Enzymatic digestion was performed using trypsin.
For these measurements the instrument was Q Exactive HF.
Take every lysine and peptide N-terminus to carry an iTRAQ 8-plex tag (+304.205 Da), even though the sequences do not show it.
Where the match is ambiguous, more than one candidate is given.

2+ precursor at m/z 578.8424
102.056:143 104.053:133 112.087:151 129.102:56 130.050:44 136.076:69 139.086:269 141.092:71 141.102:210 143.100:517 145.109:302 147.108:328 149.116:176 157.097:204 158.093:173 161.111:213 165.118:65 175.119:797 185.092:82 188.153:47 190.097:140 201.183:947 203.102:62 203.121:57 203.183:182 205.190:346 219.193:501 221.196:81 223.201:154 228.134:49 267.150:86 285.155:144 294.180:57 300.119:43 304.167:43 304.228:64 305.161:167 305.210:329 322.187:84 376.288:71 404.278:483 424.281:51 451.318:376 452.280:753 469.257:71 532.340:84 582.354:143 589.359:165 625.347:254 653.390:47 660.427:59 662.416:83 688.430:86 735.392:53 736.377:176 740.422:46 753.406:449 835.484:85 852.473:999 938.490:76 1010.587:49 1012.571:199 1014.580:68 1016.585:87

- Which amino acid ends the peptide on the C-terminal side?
  Residue: arginine (R).

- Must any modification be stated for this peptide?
  Negative.

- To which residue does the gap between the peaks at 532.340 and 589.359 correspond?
  They sit 57.019 apart, and that matches glycine (G) (residue mass 57.021).

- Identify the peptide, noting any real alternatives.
  VQGVFFR
Conf.: 99%

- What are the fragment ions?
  {"y1": 175.119, "y2": 322.187, "y3": 469.257, "y5": 625.347, "y6": 753.406, "b1": 404.278, "b2": 532.340, "b3": 589.359, "b4": 688.430, "y1-17": 158.093, "y2-17": 305.161, "y6-17": 736.377, "a1": 376.288, "internal QGV": 285.155, "internal GVF": 304.167, "immonium R-17": 112.087}

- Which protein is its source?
  Acylphosphatase (A0A3Q1ECK7), residues 72 to 78 (other genes whose proteins hold it: 1).

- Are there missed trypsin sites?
  No, none.